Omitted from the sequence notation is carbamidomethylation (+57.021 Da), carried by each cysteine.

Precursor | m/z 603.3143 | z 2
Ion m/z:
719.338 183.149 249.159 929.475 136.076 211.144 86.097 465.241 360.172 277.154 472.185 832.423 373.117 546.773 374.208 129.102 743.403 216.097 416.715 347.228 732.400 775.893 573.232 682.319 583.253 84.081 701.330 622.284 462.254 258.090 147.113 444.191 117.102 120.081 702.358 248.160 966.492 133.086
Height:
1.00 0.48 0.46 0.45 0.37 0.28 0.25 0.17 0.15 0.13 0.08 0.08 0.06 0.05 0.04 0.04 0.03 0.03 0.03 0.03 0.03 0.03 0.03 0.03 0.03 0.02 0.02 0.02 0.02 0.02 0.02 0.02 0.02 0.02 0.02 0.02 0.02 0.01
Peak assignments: 147.113 (y1) | 248.160 (y2) | 347.228 (y3) | 462.254 (y4) | 622.284 (y5) | 719.338 (y6) | 360.172 (y6^2+) | 832.423 (y7) | 416.715 (y7^2+) | 929.475 (y8) | 465.241 (y8^2+) | 546.773 (y9^2+) | 277.154 (b2) | 374.208 (b3) | 129.102 (y1-H2O) | 701.330 (y6-H2O) | 249.159 (a2) | 183.149 (internal PL-CO) | 211.144 (internal PL) | 258.090 (internal PC) | 373.117 (internal PCD) | 472.185 (internal PCDV) | 573.232 (internal PCDVT) | 583.253 (internal PLPCD) | 682.319 (internal PLPCDV) | 84.081 (immonium K-NH3) | 86.097 (immonium L/I) | 136.076 (immonium Y)
Sequence: IYPLPCDVTK
Match confidence: 0.99
Modified residues: only the fixed ones | Error: -1.8 ppm | Bonds covered: 9 of 9 | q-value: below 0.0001 | Species: Nezara viridula | Neutral mass: 1204.614 Da | Residues the ladder does not order: none

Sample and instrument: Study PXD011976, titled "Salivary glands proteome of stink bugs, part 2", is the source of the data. Species of origin: Nezara viridula. Salivary gland proteomes of two phytophagous stink bugs, the invasive brown marmorated stink bug and the native southern green stink bug, were characterised by LC-MS/MS to compare salivary protein functions relevant to plant-insect interactions. This part of the dataset holds the southern green stink bug sample. Sample details: material: salivary glands; sex and stage: mature female; extract: soluble protein extract, trypsin digest. Enzyme: trypsin. MS instrument: Q Exactive Plus.